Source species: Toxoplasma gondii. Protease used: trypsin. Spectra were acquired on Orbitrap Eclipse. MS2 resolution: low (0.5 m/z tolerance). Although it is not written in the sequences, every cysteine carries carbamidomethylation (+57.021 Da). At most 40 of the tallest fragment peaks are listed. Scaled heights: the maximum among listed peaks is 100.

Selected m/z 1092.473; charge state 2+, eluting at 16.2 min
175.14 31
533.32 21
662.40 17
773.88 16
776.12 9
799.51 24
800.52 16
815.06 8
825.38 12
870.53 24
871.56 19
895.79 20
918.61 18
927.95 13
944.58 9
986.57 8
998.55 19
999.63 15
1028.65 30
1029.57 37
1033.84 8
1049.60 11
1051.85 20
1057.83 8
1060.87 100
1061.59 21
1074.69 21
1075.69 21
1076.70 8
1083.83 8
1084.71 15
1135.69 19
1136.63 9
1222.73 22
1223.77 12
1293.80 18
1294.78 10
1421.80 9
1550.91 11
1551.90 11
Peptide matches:
- SQDGM(ox)VEQASHQAHEATADR - 99%
Molecular formula: C85H134N30O36S | Explained intensity: 49% | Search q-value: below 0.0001 | Protein match: Signal recognition particle receptor subunit beta (TGME49_264440, S8GH99) | Position in protein: 173-192 | Measured neutral mass: 2182.931 Da | Order not shown by the fragments: S1-M5, A16-D19
Annotated peaks: 175.14: y1, 533.32: y5, 662.40: y6, 776.12: y14++, 799.51: y7, 800.52: y7 isotope, 825.38: y15++, 870.53: y8, 918.61: y17-H2O++, 944.58: b9-H2O, 998.55: y9, 999.63: y9 isotope, 1049.60: b10, 1083.83: p-H2O++, 1135.69: y10, 1136.63: y10 isotope, 1222.73: y11, 1223.77: y11 isotope, 1293.80: y12, 1294.78: y12 isotope, 1421.80: y13, 1550.91: y14, 1551.90: y14 isotope